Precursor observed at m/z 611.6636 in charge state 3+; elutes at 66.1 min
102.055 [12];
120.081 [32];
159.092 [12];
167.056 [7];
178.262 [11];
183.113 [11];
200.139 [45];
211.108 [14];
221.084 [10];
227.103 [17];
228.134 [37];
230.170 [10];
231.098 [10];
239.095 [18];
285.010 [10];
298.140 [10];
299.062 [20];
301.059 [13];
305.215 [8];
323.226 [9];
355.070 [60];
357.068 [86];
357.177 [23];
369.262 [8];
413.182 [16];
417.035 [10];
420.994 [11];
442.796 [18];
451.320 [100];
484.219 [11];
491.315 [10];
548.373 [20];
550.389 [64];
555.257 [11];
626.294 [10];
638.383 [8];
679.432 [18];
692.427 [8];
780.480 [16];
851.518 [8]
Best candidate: NLEPEWAAAATEVK[+304.2071]
Estimated confidence: near certain
Calculated monoisotopic mass: 1831.9641 Da
Bonds covered: 7 of 13
Taxon: Mus musculus
Precursor neutral mass: 1831.969 Da
Stretches of unproven order: N1-L2, P4-A9
Peaks accounted for: {"imm E": 102.055, "imm W": 159.092, "a2": 200.139, "b2-17": 211.108, "EP internal": 227.103, "b2": 228.134, "TE internal": 231.098, "tag ion": 305.215, "b3": 357.177, "PEW internal": 413.182, "y1": 451.320, "PEWA internal": 484.219, "y2": 550.389, "PEWAA internal": 555.257, "PEWAAA internal": 626.294, "y3": 679.432, "y4": 780.480, "y5": 851.518}

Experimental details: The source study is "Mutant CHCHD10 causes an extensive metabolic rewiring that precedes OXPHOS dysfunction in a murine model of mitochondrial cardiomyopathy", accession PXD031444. Taxonomy: Mus musculus. Conditions of this sample: material: heart. Protease: trypsin. Fragmentation by HCD; spectra measured on Orbitrap Fusion Lumos.